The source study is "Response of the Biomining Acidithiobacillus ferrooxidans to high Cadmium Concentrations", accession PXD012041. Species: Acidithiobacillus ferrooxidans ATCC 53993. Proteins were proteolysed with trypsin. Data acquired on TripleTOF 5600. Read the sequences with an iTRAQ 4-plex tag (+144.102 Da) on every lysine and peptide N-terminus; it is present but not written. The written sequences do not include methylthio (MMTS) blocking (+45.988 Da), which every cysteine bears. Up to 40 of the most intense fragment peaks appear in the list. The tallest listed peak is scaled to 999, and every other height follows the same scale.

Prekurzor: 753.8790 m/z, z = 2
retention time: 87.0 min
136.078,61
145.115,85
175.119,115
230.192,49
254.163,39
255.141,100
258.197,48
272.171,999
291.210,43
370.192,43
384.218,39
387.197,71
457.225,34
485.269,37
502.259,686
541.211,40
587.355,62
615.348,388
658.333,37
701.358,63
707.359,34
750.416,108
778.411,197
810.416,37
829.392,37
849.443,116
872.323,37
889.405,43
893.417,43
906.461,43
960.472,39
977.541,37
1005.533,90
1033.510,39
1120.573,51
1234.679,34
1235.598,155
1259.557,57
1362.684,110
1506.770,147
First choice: LEDLYAGVDDPR - 99%
Modifications: only the fixed ones
Chemical formula: C63[13C]3H103N16[15N]O23
Calculated mass: 1505.7484 Da
Share of listed intensity explained: 75%
Cleavages seen: 10 of 11
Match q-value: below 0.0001
Source protein: Oligoendopeptidase F (DN052_09705, A0A2W1KG32)
Position in protein: 19-30
Neutral mass: 1505.743 Da
What each peak is: 136.078 -> immonium Y, 175.119 -> y1, 254.163 -> y2-H2O, 255.141 -> y2-NH3, 258.197 -> b1, 272.171 -> y2, 387.197 -> y3, 502.259 -> b3, 587.355 -> a4, 615.348 -> b4, 750.416 -> a5, 778.411 -> b5, 849.443 -> b6, 906.461 -> b7, 977.541 -> a8, 1005.533 -> b8, 1120.573 -> b9, 1235.598 -> b10